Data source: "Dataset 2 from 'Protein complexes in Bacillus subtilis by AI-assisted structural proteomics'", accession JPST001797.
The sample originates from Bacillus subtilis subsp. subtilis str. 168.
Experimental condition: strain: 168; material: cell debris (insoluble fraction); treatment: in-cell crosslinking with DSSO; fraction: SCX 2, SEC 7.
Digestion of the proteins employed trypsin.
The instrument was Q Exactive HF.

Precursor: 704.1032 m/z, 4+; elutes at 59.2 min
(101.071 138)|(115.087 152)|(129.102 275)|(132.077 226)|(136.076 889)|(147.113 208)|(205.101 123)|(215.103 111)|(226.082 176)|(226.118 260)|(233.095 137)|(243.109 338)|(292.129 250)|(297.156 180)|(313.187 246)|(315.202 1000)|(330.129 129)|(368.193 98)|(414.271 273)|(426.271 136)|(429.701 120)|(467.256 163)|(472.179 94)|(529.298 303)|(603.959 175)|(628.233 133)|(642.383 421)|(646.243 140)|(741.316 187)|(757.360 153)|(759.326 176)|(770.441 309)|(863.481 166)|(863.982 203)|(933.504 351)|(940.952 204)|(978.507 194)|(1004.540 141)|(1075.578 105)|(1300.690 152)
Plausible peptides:
  NQGGDSSIVDDPSKLPQAAYQIDVPAK | 99%
PTMs: none
Precursor error: -1.5 ppm
Protein's organism: Bacillus subtilis
Precursor neutral mass: 2812.384 Da
Stretches of unproven order: N1-Q2, G3-D5, P12-L15, P16-Q17, P25-A26
Fragment annotation: 315.202 y3, 136.076 imm(Y), 642.383 y6, 933.504 y8, 243.109 b2, 770.441 y7, 529.298 y5, 129.102 y1-H2O, 414.271 y4, 226.118 int. PQ, 292.129 int. YQ, 313.187 int. PSK, 147.113 y1, 940.952 b19++, 863.982 y16++ isotope, 978.507 y18++, 741.316 b8-H2O, 297.156 int. PQA, 226.082 b2-NH3, 759.326 b8, 863.481 y16++, 467.256 y8++, 757.360 b15++, 1300.690 y12, 1004.540 y9, 646.243 b7, 101.071 imm(Q), 426.271 int. PSKL, 628.233 b7-H2O, 330.129 int. VDD, 215.103 int. VD, 1075.578 y10, 368.193 int. PQAA, 472.179 b5